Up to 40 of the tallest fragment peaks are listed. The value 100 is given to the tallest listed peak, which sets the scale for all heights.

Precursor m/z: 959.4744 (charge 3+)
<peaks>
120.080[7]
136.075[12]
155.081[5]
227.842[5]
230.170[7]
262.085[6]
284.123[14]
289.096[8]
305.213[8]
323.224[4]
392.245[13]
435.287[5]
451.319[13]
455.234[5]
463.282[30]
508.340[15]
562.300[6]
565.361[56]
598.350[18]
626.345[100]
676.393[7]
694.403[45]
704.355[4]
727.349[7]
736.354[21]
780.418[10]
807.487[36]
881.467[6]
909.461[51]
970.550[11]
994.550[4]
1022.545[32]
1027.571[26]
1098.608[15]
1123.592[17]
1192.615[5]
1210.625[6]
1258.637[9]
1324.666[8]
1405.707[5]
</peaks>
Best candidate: [TMTpro]-SAYPGQ[Deamidated]ITSNM[Oxidation]FC[Carbamidomethyl]AGYLEGGK[TMTpro]
Confidence: 99%
Not ruled out: n/a
Chemical formula: C114[13C]14H196N26[15N]4O40S2
Theoretical neutral mass: 2875.4018 Da
Precursor mass error: -0.1 ppm
Intensity explained: 91%
Source protein: Serine protease 1 (PRSS1, P00760)
Location: 173-193
Protein's organism: Bos taurus
Measured neutral mass: 2875.401 Da
Order not fixed by the main ion series: P4-G5
Matched peaks:
120.080  F immonium
136.075  Y immonium
155.081  PG internal
262.085  NM[Oxidation] internal
284.123  PGQ[Deamidated] internal
289.096  C[Carbamidomethyl]AG internal
305.213  tag ion
392.245  b1
435.287  a2
451.319  y1
463.282  b2
508.340  y2
565.361  y3
598.350  a3
626.345  b3
676.393  y4-18
694.403  y4
780.418  b5
807.487  y5
881.467  a6
909.461  b6
970.550  y6
994.550  a7
1022.545  b7
1027.571  y7
1098.608  y8
1123.592  b8
1192.615  b9-18
1210.625  b9
1258.637  y9
1324.666  b10
1405.707  y10

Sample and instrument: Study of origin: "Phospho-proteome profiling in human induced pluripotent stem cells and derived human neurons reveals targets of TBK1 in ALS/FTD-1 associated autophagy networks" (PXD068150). Sample: Homo sapiens. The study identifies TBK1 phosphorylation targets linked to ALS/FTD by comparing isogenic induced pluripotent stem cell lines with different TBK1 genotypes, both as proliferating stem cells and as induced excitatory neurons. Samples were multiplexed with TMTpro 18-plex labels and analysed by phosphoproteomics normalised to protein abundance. Experimental condition: method: TMTpro 18-plex, Orbitrap HCD MS2. The proteins had been digested by trypsin. Fragment ions were generated by HCD.